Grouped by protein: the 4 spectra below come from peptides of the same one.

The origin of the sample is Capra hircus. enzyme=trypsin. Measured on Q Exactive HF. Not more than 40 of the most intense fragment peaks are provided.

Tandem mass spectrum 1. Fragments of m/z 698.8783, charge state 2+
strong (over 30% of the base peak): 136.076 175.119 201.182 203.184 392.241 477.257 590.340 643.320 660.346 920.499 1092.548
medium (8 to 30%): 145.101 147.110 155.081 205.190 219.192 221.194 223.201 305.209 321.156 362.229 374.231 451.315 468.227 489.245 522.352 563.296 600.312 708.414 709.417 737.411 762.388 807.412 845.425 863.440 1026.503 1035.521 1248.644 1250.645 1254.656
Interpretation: (+304.21)-GDIFPGPSFR
Conf.: 99%
Next best: -
What each peak is: 175.119 y1; 563.296 y5; 660.346 y6; 807.412 y7; 920.499 y8; 1035.521 y9; 362.229 b1; 477.257 b2; 590.340 b3; 737.411 b4; 489.245 y4-17; 643.320 y6-17; 709.417 a4; 155.081 int(PG); 305.209 whole tag
Probable co-eluting peptide: (+304.21)-SPASDTYIVFGEAK(+304.21), charge 3, m/z 698.38; its peaks: 451.315 y1; 522.352 y2; 708.414 y4; 762.388 b5; 863.440 b6; 1026.503 b7

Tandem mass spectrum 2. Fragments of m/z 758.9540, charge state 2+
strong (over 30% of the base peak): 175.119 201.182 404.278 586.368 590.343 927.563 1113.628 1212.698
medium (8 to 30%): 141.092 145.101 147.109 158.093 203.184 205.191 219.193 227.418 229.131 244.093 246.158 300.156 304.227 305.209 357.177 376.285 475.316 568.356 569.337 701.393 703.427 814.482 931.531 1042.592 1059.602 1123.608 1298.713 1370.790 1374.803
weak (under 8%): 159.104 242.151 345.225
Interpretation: (+304.21)-VADIIDQLVAR
Conf.: 99%
Next best: -
What each peak is: 175.119 y1; 246.158 y2; 345.225 y3; 586.368 y5; 701.393 y6; 814.482 y7; 927.563 y8; 1042.592 y9; 1113.628 y10; 404.278 b1; 475.316 b2; 590.343 b3; 703.427 b4; 931.531 b6; 1059.602 b7; 158.093 y1-17; 229.131 y2-17; 569.337 y5-17; 376.285 a1; 242.151 int(QL); 244.093 int(DQ); 300.156 int(ADI); 357.177 int(IDQ)

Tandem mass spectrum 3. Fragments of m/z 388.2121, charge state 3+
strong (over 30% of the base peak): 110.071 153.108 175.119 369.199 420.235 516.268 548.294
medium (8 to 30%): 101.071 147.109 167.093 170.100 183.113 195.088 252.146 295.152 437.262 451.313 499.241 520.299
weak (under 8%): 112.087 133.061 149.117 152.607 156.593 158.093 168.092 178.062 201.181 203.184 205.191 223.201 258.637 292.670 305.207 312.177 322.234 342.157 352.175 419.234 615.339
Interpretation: (+304.21)-DQVFGHR
Conf.: 99%
Next best: -
What each peak is: 175.119 y1; 312.177 y2; 156.593 y2^2+; 369.199 y3; 516.268 y4; 258.637 y4^2+; 615.339 y5; 420.235 b1; 548.294 b2; 158.093 y1-17; 295.152 y2-17; 352.175 y3-17; 499.241 y4-17; 520.299 a2; 167.093 int(GH-28); 195.088 int(GH); 342.157 int(FGH); 101.071 Q immonium; 110.071 H immonium; 112.087 R-17 immonium

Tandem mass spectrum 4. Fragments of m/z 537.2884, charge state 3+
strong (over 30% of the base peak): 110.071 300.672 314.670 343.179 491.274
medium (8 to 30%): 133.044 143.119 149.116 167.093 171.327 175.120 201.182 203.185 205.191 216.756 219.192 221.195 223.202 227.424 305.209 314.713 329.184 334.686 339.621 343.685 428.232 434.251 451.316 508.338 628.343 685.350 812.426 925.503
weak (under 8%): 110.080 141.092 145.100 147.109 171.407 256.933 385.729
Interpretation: (+304.21)-EGHGLGSC(+57.02)GK(+304.21)
Conf.: 99%
Next best: -
What each peak is: 451.316 y1; 508.338 y2; 334.686 y3^2+; 812.426 y5; 925.503 y6; 434.251 b1; 491.274 b2; 628.343 b3; 314.670 b3^2+; 685.350 b4; 343.179 b4^2+; 428.232 b6^2+; 110.071 H immonium; 133.044 C(cam) immonium; 305.209 whole tag

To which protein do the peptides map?
SURP and G-patch domain containing 2 (SUGP2, A0A452DM17).

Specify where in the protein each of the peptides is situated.
GDIFPGPSFR (81-90), DQVFGHR (119-125), VADIIDQLVAR (585-595), EGHGLGSCGK (1039-1048).

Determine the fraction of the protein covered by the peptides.
Coverage: 38 of 1095 residues, 3%.